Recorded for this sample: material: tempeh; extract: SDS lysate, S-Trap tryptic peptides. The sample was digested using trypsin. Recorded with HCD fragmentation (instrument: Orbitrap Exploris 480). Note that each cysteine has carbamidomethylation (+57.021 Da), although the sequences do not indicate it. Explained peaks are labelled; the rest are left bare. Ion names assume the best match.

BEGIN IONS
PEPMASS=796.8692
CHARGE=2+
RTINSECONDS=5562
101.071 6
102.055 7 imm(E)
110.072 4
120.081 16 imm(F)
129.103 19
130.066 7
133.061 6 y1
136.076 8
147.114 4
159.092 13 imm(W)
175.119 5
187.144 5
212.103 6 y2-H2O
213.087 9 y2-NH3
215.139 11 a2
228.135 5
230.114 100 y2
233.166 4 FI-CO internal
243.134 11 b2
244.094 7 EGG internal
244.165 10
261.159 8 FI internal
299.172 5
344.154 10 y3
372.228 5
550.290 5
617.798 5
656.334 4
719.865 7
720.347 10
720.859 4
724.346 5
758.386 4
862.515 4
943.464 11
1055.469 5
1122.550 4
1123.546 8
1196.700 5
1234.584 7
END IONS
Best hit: IESEGGFIETWNPN
Confidence: 70%
Lower-ranked matches: another sequence or form, 30%